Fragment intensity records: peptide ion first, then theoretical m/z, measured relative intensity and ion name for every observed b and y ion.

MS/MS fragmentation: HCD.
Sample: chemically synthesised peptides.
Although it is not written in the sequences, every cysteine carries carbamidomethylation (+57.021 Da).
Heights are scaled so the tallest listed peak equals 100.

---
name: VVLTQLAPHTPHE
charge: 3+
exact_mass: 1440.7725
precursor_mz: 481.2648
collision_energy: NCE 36
mass: [382.17, 717.33, 285.12, 199.14, 788.37, 359.17, 483.22, 901.45, 620.28, 310.64, 148.06, 1130.56, 451.23, 565.78, 1029.51, 394.69, 312.23, 515.26, 413.28]
i: [100, 63, 52, 51, 25, 21, 19, 18, 13, 5, 4, 4, 3, 3, 3, 2, 2, 1, 1]
ion: ["y3", "y6", "y2", "b2", "y7", "y6++", "y4", "y8", "y5", "y5++", "y1", "y10", "y8++", "y10++", "y9", "y7++", "b3", "y9++", "b4"]

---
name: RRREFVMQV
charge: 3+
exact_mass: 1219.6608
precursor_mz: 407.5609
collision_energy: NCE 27
mass: [488.27, 552.30, 118.09, 422.75, 235.16, 373.21, 313.21]
i: [100, 78, 42, 35, 15, 7, 4]
ion: ["b7++", "b8++", "y1", "b6++", "b3++", "b5++", "b2"]

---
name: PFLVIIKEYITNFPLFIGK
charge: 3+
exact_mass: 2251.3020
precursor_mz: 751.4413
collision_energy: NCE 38
mass: [358.21, 245.13, 674.42, 457.28, 204.13, 317.22, 570.36, 147.11, 464.29, 821.49, 1036.58, 935.53, 683.45, 1149.67, 1312.73, 940.59]
i: [100, 87, 49, 37, 34, 19, 18, 17, 17, 16, 15, 10, 10, 5, 5, 5]
ion: ["b3", "b2", "y6", "b4", "y2", "y3", "b5", "y1", "y4", "y7", "y9", "y8", "b6", "y10", "y11", "b8"]

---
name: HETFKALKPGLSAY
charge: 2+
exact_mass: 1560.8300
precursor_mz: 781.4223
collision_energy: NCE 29
mass: [267.11, 607.31, 690.89, 827.44, 1295.74, 611.85, 735.40, 368.16, 919.52, 955.54, 655.37, 643.32, 714.36, 712.89, 1047.62, 515.22, 1194.69, 848.49, 182.08, 597.85, 1424.78, 253.12, 648.37, 340.15, 478.27, 526.80, 555.31, 1222.69, 524.31, 1109.61, 453.23, 510.26, 1052.59]
i: [100, 67, 29, 23, 22, 21, 20, 17, 16, 15, 15, 14, 12, 11, 10, 9, 8, 8, 7, 5, 5, 4, 3, 3, 2, 2, 2, 2, 2, 1, 1, 1, 1]
ion: ["b2", "y6", "b13++", "b7", "y12", "b11++", "y7", "b3", "y9", "b8", "b12++", "b5", "b6", "y13++", "y10", "b4", "y11", "y8", "y1", "y11++", "y13", "y2", "y12++", "y3", "b8++", "b9++", "b10++", "b11", "y10++", "b10", "y4", "y5", "b9"]

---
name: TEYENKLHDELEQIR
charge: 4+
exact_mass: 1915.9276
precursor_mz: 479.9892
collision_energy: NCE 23
mass: [562.95, 416.26, 605.97, 231.10, 630.28, 545.30, 686.82, 288.20, 420.52, 501.23, 751.34, 175.12, 658.39, 465.58, 697.87, 565.76, 762.39, 458.22, 576.80, 208.63, 394.16, 787.43, 329.70, 377.51, 523.20, 508.60, 902.46, 520.26, 543.92, 508.25, 273.16, 815.37, 640.85, 451.73, 427.57, 394.22, 1039.52, 144.61]
i: [100, 49, 28, 28, 27, 25, 23, 20, 12, 10, 10, 9, 8, 7, 7, 6, 4, 4, 4, 3, 3, 2, 2, 2, 2, 2, 2, 2, 2, 1, 1, 1, 1, 1, 1, 1, 1, 1]
ion: ["y13+++", "y3", "y14+++", "b2", "b10++", "y4", "b11++", "y2", "b10+++", "b12+++", "b12++", "y1", "y5", "y11+++", "y11++", "b9++", "y12++", "b11+++", "y9++", "y3++", "b3", "y6", "y5++", "b9+++", "b4", "y12+++", "y7", "y8++", "b13+++", "b8++", "y4++", "b13++", "y10++", "y7++", "y10+++", "y6++", "y8", "y2++"]

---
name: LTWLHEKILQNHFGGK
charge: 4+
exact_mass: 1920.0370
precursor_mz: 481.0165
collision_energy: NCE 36
mass: [408.22, 704.38, 261.16, 900.47, 659.33, 545.28, 469.92, 147.11, 760.92, 215.14, 787.38, 1013.55, 204.13, 1141.65, 1270.69, 635.85, 450.74, 571.33, 507.62, 273.15, 330.17, 507.28, 454.75]
i: [100, 93, 81, 71, 69, 52, 50, 49, 46, 43, 38, 36, 35, 34, 24, 24, 17, 15, 12, 11, 6, 5, 4]
ion: ["y4", "y12++", "y3", "y8", "y6", "y5", "y12+++", "y1", "y13++", "b2", "y7", "y9", "y2", "y10", "y11", "y11++", "y8++", "y10++", "y13+++", "y5++", "y6++", "y9++", "b7++"]

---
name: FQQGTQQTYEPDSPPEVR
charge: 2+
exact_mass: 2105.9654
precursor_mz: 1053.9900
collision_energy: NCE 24
mass: [896.45, 597.34, 1025.49, 1289.60, 684.37, 1211.53, 276.13, 1188.55, 916.43, 1417.66, 175.12, 818.38, 404.19, 1082.49, 1703.79, 690.32, 274.19, 461.21, 980.46, 500.28]
i: [100, 53, 29, 25, 25, 24, 21, 18, 17, 14, 13, 12, 10, 9, 8, 8, 7, 5, 5, 5]
ion: ["y8", "y5", "y9", "y11", "y6", "b10", "b2", "y10", "y16++", "y12", "y1", "b7", "b3", "b9", "y15", "b6", "y2", "b4", "y17++", "y4"]

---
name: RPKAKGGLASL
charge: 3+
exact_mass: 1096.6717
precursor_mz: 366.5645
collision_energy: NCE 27
mass: [440.28, 483.80, 132.10, 219.13, 404.76, 254.16, 453.29, 581.39, 382.26, 808.52, 291.20, 695.43, 348.22, 323.20, 638.41, 422.77, 319.71, 879.55, 227.15]
i: [100, 100, 57, 36, 31, 6, 5, 5, 5, 3, 3, 3, 3, 2, 2, 1, 1, 1, 1]
ion: ["b9++", "b10++", "y1", "y2", "b8++", "b2", "b4", "b5", "b3", "b8", "b5++", "b7", "b7++", "y7++", "b6", "y9++", "b6++", "b9", "b4++"]

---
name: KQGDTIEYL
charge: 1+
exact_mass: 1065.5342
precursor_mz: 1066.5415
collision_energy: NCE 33
mass: [429.21, 643.34, 772.38, 935.45, 530.26, 257.16, 314.18, 295.17, 424.21, 132.10, 938.45]
i: [100, 92, 91, 52, 49, 37, 21, 18, 11, 9, 4]
ion: ["b4", "b6", "b7", "b8", "b5", "b2", "b3", "y2", "y3", "y1", "y8"]

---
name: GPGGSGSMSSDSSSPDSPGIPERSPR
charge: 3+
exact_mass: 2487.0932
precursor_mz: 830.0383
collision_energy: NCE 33
mass: [548.30, 784.89, 929.43, 885.92, 654.34, 504.78, 741.37, 371.20, 842.40, 697.85, 1095.59, 155.08, 212.10, 175.12, 515.30, 258.16, 272.17, 359.20, 605.81]
i: [100, 39, 36, 29, 24, 23, 18, 18, 15, 11, 10, 6, 5, 4, 4, 4, 4, 3, 2]
ion: ["y10++", "y15++", "y18++", "y17++", "y12++", "y9++", "y14++", "y6++", "y16++", "y13++", "y10", "b2", "b3", "y1", "y4", "y4++", "y2", "y3", "y11++"]

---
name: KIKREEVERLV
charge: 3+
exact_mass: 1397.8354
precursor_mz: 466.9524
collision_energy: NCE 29
mass: [635.88, 579.34, 515.29, 641.39, 615.38, 516.31, 392.74, 118.09, 242.19, 387.27, 744.43, 442.27, 584.84, 873.47, 328.22, 506.79, 231.17]
i: [100, 68, 4, 4, 4, 3, 2, 2, 1, 1, 1, 1, 1, 1, 1, 1, 1]
ion: ["y10++", "y9++", "y8++", "b10++", "y5", "y4", "b6++", "y1", "b2", "y3", "y6", "b7++", "b9++", "y7", "b5++", "b8++", "y2"]

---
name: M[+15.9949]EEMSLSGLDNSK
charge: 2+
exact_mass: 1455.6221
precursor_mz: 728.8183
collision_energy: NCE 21
mass: [720.35, 920.47, 406.13, 1051.51, 277.09, 1180.55, 633.32, 537.17, 833.44, 463.21, 737.28, 624.20, 824.32, 348.19, 994.42, 234.14, 1109.45, 576.30, 1309.59, 147.11, 1223.49, 881.34, 590.78, 526.26, 460.74]
i: [100, 72, 58, 53, 52, 45, 42, 35, 34, 26, 19, 17, 15, 10, 9, 7, 6, 6, 4, 4, 4, 2, 2, 1, 1]
ion: ["y7", "y9", "b3", "y10", "b2", "y11", "y6", "b4", "y8", "y4", "b6", "b5", "b7", "y3", "b9", "y2", "b10", "y5", "y12", "y1", "b11", "b8", "y11++", "y10++", "y9++"]

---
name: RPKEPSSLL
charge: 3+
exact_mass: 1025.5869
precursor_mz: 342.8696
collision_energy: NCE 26
mass: [132.10, 391.71, 448.25, 782.42, 511.30, 254.16, 348.20, 191.63, 695.38, 304.68, 245.19]
i: [100, 7, 5, 4, 4, 3, 3, 2, 2, 1, 1]
ion: ["y1", "b7++", "b8++", "b7", "b4", "b2", "b6++", "b3++", "b6", "b5++", "y2"]

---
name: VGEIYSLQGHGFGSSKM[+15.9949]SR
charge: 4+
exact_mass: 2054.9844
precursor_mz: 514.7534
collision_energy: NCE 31
mass: [747.86, 829.39, 553.26, 583.77, 704.34, 647.80, 286.14, 157.10, 498.91, 590.96, 885.93, 627.96, 555.26, 486.73, 652.98, 768.37, 972.46, 469.90, 175.12, 399.22, 571.29, 409.19]
i: [100, 81, 63, 41, 38, 34, 33, 29, 22, 19, 13, 12, 10, 10, 10, 9, 9, 6, 5, 4, 4, 4]
ion: ["y14++", "y15++", "y15+++", "y11++", "y13++", "y12++", "b3", "b2", "y14+++", "y16+++", "y16++", "b18+++", "y10++", "y9++", "y18+++", "y7", "y9", "y13+++", "y1", "b4", "b11++", "y3"]